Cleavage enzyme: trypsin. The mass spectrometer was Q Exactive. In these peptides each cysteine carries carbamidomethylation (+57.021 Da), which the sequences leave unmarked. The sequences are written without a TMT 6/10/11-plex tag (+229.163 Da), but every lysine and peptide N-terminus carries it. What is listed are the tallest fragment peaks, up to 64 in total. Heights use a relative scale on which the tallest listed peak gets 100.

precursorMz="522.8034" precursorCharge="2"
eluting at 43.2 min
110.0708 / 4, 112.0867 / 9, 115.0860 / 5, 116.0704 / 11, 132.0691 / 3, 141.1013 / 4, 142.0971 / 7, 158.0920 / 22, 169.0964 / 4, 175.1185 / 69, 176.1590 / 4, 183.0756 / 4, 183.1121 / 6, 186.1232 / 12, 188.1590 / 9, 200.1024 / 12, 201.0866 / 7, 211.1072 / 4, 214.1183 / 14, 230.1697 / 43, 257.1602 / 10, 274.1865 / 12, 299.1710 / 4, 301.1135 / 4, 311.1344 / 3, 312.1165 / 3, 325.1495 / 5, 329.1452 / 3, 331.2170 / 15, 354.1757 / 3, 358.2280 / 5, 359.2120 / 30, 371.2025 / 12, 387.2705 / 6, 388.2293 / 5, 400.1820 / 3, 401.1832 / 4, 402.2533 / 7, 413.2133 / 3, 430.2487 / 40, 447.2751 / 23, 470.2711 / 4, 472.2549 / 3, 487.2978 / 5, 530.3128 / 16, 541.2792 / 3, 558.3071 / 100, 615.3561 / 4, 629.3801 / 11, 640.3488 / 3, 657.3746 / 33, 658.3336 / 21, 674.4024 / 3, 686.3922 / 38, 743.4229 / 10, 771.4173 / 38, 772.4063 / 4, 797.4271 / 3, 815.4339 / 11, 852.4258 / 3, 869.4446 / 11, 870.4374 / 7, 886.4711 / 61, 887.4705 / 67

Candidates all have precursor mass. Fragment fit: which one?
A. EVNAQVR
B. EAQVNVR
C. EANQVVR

Answer B: EAQVNVR. b and y ion matches: 6 for A, 11 for B and 7 for C.

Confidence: near certain, 99%
Fragment ions: 175.1185 = y1, 274.1865 = y2, 388.2293 = y3, 487.2978 = y4, 615.3561 = y5, 686.3922 = y6, 359.2120 = b1, 430.2487 = b2, 558.3071 = b3, 657.3746 = b4, 771.4173 = b5, 158.0920 = y1-17, 257.1602 = y2-17, 371.2025 = y3-17, 470.2711 = y4-17, 541.2792 = b3-17, 640.3488 = b4-17, 331.2170 = a1, 402.2533 = a2, 530.3128 = a3, 629.3801 = a4, 743.4229 = a5, 186.1232 = int VN-28, 200.1024 = int AQ, 214.1183 = int VN, 299.1710 = int AQV, 413.2133 = int AQVN, 112.0867 = immonium R-17, 230.1697 = cleaved tag